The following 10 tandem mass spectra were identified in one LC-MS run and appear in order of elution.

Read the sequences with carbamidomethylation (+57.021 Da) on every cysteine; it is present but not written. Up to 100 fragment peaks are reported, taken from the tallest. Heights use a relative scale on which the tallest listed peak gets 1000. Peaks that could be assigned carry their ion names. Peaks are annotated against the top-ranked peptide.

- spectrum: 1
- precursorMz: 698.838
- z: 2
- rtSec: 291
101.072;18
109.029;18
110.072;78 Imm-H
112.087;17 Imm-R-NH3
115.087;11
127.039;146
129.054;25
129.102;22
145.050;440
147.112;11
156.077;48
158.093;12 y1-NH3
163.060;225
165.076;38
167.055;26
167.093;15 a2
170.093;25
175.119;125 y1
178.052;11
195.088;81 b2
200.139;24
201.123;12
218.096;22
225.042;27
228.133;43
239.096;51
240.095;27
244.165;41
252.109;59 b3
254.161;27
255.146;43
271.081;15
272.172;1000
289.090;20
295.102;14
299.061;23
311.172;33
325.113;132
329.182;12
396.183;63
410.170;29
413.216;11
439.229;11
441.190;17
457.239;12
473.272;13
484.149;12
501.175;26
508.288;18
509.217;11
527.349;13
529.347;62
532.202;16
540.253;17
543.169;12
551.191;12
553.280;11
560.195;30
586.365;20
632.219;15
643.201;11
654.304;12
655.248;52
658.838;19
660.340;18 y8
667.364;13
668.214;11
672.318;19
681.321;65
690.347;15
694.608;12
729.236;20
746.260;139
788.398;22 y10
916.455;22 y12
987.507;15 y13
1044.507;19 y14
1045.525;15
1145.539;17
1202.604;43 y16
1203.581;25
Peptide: GHGTGAGAGAGAGGGSVR
Assignment confidence: 0.90
Molecular formula: C54H89N23O21 | Calculated monoisotopic mass: 1395.6603 Da | Precursor neutral mass: 1395.661 Da

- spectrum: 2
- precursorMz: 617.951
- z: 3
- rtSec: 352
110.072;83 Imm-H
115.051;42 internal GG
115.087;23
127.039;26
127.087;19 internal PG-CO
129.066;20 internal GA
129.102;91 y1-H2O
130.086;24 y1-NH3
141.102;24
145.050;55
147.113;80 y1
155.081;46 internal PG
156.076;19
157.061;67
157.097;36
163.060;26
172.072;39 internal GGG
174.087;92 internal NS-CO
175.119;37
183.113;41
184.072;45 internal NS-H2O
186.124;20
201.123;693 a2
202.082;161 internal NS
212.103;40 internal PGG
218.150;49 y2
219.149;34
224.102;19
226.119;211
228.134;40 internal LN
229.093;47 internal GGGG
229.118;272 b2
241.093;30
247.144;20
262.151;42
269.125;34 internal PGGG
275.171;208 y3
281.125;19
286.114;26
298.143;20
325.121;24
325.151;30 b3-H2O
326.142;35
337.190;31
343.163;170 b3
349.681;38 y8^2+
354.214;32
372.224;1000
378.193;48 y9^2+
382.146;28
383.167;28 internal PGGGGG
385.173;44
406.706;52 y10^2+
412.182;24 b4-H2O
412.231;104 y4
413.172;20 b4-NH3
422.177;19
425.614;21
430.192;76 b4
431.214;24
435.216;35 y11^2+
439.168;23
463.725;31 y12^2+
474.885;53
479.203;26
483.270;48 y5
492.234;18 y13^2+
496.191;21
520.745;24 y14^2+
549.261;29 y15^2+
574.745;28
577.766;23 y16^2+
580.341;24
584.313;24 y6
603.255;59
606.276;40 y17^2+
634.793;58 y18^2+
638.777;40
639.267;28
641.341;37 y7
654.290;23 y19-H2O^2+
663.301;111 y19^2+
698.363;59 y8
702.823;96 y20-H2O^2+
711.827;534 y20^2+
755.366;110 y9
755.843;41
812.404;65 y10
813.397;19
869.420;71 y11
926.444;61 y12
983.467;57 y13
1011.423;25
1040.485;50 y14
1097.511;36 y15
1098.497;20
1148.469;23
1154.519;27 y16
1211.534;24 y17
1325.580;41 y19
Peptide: DLNSPGGGGGGGGGGGGGTAHGAK
Assignment confidence: 0.99
Molecular formula: C72H114N28O30 | Calculated monoisotopic mass: 1850.8256 Da | Precursor neutral mass: 1850.831 Da

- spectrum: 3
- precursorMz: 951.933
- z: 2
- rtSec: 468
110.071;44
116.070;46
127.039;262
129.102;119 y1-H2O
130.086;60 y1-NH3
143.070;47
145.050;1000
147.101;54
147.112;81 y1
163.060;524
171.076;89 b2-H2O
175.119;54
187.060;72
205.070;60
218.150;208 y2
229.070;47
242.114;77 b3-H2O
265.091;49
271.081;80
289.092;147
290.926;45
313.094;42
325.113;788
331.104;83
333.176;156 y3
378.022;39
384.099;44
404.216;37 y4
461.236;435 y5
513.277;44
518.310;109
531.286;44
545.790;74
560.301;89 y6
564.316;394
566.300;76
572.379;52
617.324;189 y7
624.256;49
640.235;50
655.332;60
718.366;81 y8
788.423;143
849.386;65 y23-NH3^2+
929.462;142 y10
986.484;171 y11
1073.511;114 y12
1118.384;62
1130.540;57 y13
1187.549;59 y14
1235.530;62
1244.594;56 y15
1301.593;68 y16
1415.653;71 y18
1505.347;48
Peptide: STAGGGGGGGGGGSGPNTGVGADAK
Assignment confidence: 0.99
Molecular formula: C73H119N27O33 | Calculated monoisotopic mass: 1901.8464 Da | Precursor neutral mass: 1901.851 Da

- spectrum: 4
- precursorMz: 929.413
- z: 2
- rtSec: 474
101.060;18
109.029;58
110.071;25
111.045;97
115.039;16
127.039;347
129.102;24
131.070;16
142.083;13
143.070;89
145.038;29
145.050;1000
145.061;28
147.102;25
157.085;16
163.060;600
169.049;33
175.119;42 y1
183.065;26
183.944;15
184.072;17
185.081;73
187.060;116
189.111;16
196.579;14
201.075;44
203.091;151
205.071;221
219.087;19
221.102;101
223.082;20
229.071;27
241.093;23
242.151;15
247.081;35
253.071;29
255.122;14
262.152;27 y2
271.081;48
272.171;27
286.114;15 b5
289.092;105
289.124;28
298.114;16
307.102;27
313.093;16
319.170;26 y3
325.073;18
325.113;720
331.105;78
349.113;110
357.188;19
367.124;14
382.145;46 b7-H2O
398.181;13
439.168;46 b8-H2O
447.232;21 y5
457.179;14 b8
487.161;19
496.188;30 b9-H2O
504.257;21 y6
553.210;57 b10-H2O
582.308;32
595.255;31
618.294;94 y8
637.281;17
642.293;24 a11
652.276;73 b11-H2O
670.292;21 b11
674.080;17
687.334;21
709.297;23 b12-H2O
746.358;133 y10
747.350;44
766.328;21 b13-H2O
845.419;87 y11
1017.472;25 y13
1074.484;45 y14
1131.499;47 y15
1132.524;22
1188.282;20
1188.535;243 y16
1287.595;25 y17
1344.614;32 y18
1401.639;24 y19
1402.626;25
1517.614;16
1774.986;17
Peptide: GGGGGGGGGGVGGGGDVGAGGGGAGSR
Assignment confidence: 0.99
Molecular formula: C69H112N30O31 | Calculated monoisotopic mass: 1856.8110 Da | Precursor neutral mass: 1856.811 Da

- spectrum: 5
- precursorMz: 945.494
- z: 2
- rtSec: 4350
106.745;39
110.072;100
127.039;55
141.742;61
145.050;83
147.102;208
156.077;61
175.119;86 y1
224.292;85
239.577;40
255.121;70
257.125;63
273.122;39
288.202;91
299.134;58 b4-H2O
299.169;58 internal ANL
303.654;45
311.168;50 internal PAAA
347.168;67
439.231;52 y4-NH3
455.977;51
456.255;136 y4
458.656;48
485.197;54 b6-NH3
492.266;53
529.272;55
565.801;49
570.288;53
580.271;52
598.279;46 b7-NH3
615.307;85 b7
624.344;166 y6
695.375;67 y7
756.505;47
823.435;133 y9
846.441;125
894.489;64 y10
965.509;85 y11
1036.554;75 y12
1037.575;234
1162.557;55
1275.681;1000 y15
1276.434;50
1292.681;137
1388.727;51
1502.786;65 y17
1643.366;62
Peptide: AASSANLPAAAAAGAAPAPPSR
Assignment confidence: 0.90
Molecular formula: C80H132N26O27 | Calculated monoisotopic mass: 1888.9755 Da | Precursor neutral mass: 1888.973 Da

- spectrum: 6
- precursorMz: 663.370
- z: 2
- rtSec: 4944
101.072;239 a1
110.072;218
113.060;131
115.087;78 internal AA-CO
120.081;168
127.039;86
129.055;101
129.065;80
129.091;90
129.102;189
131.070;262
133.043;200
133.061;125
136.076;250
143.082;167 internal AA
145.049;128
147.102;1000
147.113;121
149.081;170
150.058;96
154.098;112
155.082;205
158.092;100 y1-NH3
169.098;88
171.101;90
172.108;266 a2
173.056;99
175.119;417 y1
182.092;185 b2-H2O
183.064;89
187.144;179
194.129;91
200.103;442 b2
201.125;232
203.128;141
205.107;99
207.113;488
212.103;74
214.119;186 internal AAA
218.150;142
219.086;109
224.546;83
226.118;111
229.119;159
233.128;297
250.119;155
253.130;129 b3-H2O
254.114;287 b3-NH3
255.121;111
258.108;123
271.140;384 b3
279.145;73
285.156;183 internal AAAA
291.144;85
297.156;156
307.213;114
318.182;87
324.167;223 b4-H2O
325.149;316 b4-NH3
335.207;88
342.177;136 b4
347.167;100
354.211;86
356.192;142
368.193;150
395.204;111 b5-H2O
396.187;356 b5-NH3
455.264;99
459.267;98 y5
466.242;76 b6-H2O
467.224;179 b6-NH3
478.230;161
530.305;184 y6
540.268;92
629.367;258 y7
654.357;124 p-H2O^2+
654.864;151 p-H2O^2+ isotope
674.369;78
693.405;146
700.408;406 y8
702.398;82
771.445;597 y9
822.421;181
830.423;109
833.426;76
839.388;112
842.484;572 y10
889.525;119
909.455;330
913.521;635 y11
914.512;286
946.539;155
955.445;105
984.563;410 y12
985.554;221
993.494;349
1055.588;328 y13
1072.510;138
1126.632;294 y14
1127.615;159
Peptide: QAAAAAAAAVAAAAAR
Assignment confidence: 0.99
Molecular formula: C55H96N20O18 | Calculated monoisotopic mass: 1324.7211 Da | Precursor neutral mass: 1324.725 Da

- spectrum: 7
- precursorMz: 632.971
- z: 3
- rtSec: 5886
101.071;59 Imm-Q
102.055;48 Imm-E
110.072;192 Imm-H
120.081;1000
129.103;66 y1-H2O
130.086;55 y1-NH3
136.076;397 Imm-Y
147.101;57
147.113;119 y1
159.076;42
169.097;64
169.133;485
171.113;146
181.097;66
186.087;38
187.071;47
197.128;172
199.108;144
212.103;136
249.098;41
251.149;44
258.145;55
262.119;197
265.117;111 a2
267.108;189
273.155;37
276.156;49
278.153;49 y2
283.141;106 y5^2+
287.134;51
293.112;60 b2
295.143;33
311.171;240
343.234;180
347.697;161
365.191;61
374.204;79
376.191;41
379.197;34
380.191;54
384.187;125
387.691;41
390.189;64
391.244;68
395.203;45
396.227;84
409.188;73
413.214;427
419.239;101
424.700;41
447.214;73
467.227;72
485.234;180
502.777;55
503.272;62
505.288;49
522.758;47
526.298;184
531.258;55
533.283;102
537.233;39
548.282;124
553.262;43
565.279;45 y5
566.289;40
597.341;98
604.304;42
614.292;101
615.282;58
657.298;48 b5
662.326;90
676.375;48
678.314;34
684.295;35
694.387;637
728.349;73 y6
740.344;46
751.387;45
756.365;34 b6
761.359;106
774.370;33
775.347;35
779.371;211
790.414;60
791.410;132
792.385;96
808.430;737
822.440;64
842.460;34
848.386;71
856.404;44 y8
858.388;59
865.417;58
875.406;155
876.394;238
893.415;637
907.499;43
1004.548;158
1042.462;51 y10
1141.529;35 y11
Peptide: YEVQHVVGEGAYGMVMK
Assignment confidence: 0.90
Molecular formula: C84H129N21O25S2 | Calculated monoisotopic mass: 1895.8910 Da | Precursor neutral mass: 1895.891 Da
Likely also present: TPTGQFFNPVNPALHEK (3+), giving 199.11 is b2, 276.16 is y2, 413.21 is y3, 485.23 is b5, 526.30 is y4, 694.39 is y6, 779.37 is b7, 808.43 is y7, 893.42 is b8, 907.50 is y8, 1004.55 is y9

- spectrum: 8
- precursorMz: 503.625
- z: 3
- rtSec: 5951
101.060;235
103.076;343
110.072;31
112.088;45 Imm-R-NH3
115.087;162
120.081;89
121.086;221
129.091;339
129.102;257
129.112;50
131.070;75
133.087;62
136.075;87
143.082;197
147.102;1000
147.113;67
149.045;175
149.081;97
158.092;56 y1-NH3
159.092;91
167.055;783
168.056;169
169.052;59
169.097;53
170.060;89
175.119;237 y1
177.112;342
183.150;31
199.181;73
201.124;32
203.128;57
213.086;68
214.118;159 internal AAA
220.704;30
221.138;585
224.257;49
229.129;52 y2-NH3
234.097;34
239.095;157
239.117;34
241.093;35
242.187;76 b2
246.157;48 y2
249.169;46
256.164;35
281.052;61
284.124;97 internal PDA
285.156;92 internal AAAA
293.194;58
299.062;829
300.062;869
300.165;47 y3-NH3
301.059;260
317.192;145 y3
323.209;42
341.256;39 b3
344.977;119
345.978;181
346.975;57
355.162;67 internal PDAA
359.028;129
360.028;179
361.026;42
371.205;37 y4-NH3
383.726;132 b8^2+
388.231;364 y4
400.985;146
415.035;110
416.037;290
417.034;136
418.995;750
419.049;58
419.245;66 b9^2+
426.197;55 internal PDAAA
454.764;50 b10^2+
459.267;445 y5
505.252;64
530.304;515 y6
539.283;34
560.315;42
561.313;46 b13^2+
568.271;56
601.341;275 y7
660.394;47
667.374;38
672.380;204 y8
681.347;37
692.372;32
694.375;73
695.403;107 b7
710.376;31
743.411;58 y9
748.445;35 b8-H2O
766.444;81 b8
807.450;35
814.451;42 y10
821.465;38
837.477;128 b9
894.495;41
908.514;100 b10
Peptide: LKVPDAAAAAAAAAAAR
Assignment confidence: 0.99
Molecular formula: C65H113N21O20 | Calculated monoisotopic mass: 1507.8471 Da | Precursor neutral mass: 1507.853 Da

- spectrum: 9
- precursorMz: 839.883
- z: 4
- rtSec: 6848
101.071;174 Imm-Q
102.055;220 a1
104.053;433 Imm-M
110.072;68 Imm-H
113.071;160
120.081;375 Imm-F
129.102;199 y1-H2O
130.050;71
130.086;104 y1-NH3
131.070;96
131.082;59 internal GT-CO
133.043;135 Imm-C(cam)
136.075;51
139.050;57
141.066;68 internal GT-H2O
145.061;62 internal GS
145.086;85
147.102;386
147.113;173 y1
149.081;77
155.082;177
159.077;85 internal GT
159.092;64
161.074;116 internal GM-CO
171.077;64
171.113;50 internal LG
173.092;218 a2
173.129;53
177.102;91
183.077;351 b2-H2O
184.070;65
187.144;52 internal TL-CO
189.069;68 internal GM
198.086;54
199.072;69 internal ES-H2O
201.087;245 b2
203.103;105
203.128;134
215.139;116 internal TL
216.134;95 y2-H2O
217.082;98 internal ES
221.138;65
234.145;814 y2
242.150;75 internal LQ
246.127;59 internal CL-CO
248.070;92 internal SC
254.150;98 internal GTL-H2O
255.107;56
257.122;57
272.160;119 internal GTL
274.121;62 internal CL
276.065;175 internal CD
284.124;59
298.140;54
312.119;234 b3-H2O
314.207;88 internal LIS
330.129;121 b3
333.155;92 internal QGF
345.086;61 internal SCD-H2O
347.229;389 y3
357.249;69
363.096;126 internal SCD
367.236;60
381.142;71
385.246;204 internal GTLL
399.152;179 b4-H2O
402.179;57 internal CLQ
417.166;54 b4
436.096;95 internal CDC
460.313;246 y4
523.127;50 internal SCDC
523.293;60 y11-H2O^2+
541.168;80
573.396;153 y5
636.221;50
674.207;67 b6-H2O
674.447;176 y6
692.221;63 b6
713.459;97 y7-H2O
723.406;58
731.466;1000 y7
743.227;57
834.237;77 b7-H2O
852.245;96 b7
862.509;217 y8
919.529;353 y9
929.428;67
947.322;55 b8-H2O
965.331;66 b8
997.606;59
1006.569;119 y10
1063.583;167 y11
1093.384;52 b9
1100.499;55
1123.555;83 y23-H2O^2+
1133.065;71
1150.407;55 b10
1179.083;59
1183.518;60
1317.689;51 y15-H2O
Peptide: EAESCDCLQGFQVCHSLGGGTGSGMGTLLISK
Assignment confidence: 0.99
Molecular formula: C137H222N40O50S4 | Calculated monoisotopic mass: 3355.4941 Da | Precursor neutral mass: 3355.503 Da

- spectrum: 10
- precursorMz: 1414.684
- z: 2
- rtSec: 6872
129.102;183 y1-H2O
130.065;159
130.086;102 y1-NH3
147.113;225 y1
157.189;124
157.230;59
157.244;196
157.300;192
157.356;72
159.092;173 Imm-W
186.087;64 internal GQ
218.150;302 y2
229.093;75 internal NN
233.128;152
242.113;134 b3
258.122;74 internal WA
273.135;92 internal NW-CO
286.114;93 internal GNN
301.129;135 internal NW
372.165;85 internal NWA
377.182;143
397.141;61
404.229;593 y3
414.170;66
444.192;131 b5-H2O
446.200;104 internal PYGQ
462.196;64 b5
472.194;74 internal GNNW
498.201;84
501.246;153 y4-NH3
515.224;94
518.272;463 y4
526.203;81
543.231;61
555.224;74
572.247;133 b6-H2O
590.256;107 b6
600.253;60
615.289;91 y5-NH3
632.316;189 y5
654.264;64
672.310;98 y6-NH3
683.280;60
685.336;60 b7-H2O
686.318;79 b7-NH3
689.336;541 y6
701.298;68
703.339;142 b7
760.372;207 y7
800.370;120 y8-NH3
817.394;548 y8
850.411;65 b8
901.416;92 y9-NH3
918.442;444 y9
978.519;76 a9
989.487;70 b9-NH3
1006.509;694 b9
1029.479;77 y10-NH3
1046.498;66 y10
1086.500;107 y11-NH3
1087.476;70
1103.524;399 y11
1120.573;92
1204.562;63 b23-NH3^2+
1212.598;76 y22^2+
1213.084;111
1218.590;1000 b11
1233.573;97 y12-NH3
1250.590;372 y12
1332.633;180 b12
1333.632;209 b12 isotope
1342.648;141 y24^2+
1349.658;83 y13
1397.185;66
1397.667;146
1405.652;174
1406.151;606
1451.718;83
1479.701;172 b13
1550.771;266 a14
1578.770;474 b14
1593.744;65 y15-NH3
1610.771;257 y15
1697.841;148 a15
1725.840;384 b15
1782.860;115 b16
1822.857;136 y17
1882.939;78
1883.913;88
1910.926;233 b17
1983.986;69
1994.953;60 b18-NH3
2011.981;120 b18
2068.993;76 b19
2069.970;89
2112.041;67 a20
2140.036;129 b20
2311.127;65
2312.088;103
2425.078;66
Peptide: SGPYGQIFRPDNFVFGQTGAGNNWAK
Assignment confidence: 0.99
Molecular formula: C129H182N36O37 | Calculated monoisotopic mass: 2827.3467 Da | Precursor neutral mass: 2827.353 Da

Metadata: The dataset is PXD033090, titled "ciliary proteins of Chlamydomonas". Organism of origin: Chlamydomonas reinhardtii. The study asks how different transition zone proteins control the protein composition of cilia in Chlamydomonas reinhardtii. Cilia were isolated from wild type and three transition zone mutants (tctn1, cep290, nphp4) and profiled by label-free proteomics. Recorded for this sample: strain: 21gr (CC-1690, mt+); genotype: wild type; material: cilia. Protein digestion was performed with trypsin. Instrument: Q Exactive HF, HCD.